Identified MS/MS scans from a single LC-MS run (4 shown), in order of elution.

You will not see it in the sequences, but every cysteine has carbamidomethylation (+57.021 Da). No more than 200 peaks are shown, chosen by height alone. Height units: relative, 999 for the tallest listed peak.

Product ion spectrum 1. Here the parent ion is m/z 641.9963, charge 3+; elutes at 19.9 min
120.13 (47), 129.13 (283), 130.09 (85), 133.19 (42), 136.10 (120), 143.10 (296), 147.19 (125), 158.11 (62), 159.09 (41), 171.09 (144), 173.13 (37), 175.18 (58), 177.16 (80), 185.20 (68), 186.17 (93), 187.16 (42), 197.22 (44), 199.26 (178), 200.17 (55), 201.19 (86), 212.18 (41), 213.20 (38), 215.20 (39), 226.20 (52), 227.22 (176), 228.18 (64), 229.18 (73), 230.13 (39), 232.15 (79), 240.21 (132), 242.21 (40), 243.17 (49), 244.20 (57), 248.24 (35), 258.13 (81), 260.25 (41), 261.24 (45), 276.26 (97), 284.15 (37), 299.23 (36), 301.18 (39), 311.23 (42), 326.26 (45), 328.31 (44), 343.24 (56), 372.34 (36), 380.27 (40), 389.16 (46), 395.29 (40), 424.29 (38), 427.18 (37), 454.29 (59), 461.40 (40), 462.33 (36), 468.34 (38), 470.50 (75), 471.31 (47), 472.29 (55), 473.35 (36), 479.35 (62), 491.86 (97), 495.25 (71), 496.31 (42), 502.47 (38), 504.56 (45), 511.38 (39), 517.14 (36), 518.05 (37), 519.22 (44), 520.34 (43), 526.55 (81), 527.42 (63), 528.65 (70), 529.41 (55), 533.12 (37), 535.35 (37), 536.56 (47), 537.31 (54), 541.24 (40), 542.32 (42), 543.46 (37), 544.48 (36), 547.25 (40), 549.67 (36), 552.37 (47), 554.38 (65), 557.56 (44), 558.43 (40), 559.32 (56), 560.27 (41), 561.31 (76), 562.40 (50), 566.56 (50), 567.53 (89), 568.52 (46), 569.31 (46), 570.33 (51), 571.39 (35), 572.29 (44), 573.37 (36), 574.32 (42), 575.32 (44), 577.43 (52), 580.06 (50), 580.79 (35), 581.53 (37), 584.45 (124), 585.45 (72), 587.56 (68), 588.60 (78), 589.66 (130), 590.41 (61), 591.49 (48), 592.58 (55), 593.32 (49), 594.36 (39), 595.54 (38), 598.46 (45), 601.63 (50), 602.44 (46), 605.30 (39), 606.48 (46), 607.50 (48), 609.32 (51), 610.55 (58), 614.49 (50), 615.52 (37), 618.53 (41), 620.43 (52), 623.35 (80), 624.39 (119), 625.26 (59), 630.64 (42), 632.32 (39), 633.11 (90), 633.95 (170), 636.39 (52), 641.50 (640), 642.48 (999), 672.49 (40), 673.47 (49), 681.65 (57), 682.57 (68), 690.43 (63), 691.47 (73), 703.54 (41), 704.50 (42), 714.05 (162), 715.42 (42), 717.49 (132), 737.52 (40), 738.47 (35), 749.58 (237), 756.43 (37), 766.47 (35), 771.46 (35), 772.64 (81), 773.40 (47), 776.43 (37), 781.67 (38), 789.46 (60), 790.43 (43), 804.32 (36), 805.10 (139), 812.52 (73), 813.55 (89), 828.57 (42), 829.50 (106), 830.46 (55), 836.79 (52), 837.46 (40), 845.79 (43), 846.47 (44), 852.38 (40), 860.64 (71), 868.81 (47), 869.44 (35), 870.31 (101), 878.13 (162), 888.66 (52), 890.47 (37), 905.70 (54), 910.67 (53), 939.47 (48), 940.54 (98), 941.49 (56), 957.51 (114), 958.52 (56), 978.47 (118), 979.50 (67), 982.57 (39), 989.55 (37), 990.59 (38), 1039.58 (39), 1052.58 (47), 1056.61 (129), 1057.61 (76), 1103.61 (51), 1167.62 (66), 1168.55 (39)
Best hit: NADLEHKVEVVEGDKNK
How sure: firm
Chemical formula: C81H134N24O30
Share of listed intensity explained: 8%
Backbone bonds with an ion: 10 of 16
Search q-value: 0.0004
Residues whose order the peaks leave open: L4-E5, H6-V10, G13-D14
Explained peaks: y1-H2O = 129.13, y1 = 147.19, y15++ = 870.31, b2 = 186.17, y5 = 561.31, y12++ = 691.47, y14++ = 812.52, y6 = 690.43, y7 = 789.46, y16++ = 905.70, y3 = 389.16, y2 = 261.24, b3 = 301.18

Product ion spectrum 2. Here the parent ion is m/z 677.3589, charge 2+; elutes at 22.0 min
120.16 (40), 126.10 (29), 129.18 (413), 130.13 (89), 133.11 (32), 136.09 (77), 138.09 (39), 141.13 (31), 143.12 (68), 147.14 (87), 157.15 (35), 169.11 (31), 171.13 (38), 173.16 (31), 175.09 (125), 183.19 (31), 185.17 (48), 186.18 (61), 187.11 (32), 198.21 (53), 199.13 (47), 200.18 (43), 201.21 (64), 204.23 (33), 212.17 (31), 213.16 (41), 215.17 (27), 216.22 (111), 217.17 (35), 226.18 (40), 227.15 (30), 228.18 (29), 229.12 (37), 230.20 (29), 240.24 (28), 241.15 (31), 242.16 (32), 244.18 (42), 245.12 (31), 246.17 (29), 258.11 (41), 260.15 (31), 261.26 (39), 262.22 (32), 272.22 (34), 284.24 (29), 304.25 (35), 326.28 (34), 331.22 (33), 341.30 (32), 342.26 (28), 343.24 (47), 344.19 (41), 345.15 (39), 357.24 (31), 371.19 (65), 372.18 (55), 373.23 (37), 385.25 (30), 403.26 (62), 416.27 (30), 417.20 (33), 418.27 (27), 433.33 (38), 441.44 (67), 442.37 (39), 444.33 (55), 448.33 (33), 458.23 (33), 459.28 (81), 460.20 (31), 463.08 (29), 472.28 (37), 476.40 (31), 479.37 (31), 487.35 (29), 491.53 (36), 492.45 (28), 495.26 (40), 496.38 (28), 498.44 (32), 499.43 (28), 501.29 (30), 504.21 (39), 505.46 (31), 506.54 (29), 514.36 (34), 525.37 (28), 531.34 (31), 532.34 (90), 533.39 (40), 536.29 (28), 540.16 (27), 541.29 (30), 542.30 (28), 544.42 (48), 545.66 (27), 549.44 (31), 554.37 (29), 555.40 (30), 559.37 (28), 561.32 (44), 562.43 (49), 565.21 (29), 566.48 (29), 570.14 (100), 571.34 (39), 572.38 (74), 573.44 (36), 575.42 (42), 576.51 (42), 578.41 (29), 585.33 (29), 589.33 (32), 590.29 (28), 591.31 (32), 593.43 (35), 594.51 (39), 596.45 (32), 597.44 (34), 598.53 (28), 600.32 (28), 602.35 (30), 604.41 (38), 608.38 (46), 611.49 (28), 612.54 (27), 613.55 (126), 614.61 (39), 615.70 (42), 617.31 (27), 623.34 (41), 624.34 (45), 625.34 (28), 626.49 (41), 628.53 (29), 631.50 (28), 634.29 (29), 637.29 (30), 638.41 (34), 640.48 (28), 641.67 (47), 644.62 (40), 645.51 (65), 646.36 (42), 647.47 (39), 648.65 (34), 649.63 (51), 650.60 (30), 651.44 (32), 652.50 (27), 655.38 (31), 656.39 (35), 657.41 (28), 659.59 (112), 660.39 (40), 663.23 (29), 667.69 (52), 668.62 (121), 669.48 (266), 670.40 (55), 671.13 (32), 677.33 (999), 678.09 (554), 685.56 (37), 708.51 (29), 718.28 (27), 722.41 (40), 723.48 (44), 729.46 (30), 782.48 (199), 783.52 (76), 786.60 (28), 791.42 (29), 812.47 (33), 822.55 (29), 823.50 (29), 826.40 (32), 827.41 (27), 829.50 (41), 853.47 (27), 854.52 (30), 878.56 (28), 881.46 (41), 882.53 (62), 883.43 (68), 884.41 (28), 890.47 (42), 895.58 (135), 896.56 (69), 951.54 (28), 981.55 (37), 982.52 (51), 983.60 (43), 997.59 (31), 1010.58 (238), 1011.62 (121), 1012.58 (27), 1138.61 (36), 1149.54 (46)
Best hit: GASKDILHEVER
How sure: firm
Chemical formula: C57H96N18O20
Share of listed intensity explained: 27%
Backbone bonds with an ion: 10 of 11
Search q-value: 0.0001
Residues whose order the peaks leave open: G1-A2
Explained peaks: b2 = 129.18, y5 = 669.48, y8 = 1010.58, y6 = 782.48, y7 = 895.58, y10++ = 613.55, y1 = 175.09, parent-H2O++ = 668.62, y8 13C = 1011.62, b3 = 216.22, y4 = 532.34, b5 = 459.28, y6 13C = 783.52, b6 = 572.38, y7 13C = 896.56, y3 = 403.26, y5 13C = 670.40, b3-H2O = 198.21, y4 13C = 533.39, b6 13C = 573.44, y9 = 1138.61, y2 = 304.25, y1-H2O = 157.15, b4-H2O = 326.28, y4-H2O = 514.36, b5 13C = 460.20, y3-H2O = 385.25, b6-NH3 = 555.40, b6-H2O = 554.37, b8 = 822.55, y7-NH3 = 878.56, b9 = 951.54

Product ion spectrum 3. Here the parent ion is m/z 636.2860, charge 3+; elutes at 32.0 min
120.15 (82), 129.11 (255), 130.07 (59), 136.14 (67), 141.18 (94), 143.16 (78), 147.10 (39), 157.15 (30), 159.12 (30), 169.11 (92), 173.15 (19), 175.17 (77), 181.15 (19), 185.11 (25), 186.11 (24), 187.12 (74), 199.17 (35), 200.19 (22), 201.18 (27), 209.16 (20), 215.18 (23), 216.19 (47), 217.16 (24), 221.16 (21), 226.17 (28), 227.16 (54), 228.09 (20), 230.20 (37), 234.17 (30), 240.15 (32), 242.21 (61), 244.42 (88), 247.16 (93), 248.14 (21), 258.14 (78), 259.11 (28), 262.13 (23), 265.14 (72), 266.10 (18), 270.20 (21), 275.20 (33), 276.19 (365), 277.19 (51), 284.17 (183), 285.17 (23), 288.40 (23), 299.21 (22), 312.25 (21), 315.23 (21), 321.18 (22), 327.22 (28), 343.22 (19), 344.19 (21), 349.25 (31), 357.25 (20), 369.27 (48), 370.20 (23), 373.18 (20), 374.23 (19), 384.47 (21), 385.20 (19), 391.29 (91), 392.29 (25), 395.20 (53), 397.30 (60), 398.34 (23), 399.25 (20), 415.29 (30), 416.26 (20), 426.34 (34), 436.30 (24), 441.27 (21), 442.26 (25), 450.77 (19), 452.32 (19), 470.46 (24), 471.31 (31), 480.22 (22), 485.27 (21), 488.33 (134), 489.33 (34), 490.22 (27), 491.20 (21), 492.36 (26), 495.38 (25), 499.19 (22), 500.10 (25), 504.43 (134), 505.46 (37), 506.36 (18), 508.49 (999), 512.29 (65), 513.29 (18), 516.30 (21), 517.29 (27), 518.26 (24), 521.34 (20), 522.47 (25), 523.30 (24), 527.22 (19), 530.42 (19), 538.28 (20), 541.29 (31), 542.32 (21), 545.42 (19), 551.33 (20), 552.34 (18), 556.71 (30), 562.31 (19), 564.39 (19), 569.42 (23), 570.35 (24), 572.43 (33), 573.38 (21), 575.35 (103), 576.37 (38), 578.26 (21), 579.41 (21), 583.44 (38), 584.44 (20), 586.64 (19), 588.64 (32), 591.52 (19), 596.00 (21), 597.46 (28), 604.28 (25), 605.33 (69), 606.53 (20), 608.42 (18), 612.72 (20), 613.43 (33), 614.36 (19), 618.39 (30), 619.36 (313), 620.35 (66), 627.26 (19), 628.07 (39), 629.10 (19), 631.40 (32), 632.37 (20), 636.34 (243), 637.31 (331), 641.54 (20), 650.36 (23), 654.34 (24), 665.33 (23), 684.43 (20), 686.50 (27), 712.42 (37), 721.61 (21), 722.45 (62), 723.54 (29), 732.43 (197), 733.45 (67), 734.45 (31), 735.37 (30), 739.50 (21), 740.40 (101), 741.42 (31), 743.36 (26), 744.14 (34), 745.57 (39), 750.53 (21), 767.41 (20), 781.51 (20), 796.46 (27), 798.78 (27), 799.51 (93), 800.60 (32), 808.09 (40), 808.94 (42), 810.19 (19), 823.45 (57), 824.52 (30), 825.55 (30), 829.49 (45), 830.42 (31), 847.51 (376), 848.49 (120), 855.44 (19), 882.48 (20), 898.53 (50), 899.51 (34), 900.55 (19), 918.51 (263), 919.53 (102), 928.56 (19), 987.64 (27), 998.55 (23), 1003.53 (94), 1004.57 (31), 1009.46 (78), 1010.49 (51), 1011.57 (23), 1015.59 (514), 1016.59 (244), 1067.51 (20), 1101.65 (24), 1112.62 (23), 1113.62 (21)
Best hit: EYENFSKGETFSPSER
How sure: good
Chemical formula: C83H119N21O31
Share of listed intensity explained: 8%
Backbone bonds with an ion: 7 of 15
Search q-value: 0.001
Residues whose order the peaks leave open: E1-K7, G8-E9, S14-E15
Explained peaks: y4 = 488.33, y5 = 575.35, y3 = 391.29, Imm-F = 120.15, y1 = 175.17, Imm-Y = 136.14, y6 = 722.45, y7 = 823.45, b7 = 898.53, y5 13C = 576.37, y4 13C = 489.33, b7 13C = 899.51, y7 13C = 824.52, y6 13C = 723.54, y3 13C = 392.29

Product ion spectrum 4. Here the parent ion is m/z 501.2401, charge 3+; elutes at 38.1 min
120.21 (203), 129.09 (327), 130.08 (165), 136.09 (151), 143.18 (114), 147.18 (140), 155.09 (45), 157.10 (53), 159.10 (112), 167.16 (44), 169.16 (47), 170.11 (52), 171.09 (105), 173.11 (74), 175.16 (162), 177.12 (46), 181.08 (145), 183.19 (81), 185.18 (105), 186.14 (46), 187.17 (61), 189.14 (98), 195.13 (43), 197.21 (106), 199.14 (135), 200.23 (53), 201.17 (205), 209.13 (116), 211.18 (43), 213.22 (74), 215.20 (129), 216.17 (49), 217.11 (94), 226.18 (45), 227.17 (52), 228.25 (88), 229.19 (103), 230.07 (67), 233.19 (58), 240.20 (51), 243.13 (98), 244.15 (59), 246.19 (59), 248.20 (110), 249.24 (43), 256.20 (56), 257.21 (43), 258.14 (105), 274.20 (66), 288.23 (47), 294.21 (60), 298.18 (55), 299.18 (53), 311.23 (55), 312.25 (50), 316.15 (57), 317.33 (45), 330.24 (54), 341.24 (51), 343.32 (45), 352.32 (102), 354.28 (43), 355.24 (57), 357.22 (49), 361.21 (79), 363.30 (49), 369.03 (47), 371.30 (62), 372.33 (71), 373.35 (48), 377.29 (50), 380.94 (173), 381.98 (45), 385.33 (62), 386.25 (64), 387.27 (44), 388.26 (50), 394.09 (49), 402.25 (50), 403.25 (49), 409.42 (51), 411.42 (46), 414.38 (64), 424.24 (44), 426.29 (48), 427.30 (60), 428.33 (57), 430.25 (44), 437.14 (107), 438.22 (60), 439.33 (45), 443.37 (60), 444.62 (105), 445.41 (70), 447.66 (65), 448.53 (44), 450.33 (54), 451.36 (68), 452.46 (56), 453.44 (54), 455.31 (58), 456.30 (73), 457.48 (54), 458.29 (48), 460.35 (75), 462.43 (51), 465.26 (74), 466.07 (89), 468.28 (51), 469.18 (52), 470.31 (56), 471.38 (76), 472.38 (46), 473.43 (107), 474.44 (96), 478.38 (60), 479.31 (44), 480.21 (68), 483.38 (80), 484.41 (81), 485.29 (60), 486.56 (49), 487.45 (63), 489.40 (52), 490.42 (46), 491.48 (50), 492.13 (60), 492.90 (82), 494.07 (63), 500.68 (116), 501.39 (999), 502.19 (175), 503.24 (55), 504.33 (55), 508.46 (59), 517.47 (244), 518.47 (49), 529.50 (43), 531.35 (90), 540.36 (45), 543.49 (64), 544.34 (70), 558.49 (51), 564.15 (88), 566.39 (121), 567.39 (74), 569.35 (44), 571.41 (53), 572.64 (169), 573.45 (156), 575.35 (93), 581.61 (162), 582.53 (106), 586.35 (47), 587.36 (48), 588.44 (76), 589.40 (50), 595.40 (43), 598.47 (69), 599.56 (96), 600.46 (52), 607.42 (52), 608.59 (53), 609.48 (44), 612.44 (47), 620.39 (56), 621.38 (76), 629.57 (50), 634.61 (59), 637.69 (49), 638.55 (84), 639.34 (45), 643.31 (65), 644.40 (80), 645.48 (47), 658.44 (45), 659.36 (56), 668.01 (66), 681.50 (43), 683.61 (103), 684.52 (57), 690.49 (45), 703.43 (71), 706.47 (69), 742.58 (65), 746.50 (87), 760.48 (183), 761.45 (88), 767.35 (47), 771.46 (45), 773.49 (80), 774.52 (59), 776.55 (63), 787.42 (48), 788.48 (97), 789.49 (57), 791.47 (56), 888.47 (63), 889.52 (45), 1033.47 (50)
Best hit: EPLESWGHEYVR
How sure: firm
Chemical formula: C68H96N18O21
Share of listed intensity explained: 12%
Backbone bonds with an ion: 8 of 11
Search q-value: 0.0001
Residues whose order the peaks leave open: E1-P2, L3-E4, S5-W6
Explained peaks: y8++ = 517.47, y6 = 760.48, y6++ = 380.94, y1 = 175.16, Imm-Y = 136.09, a2 = 199.14, y4 = 566.39, Imm-W = 159.10, y3 = 437.14, y6 13C = 761.45, y10++ = 638.55, y5 = 703.43, y2 = 274.20, b2 = 227.17, y8 = 1033.47

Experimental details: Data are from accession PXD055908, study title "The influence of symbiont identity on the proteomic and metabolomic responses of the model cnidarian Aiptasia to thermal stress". This sample is of Exaiptasia diaphana origin. Host fraction separated from symbionts by centrifugation, freeze-dried; proteins from metabolite-extraction pellet by filter-aided prep (SDC, reduction, alkylation, trypsin), C18 desalting; nanoLC C18 gradient, Orbitrap Fusion Lumos DDA top-20 HCD, ion-trap MS2. The sample: material: host tissue fraction (symbionts removed). The proteins underwent trypsin digestion. Mass spectrometer: Orbitrap Fusion Lumos. Fragmentation method: HCD. Fragment masses are of low resolution, good to about 0.5 m/z.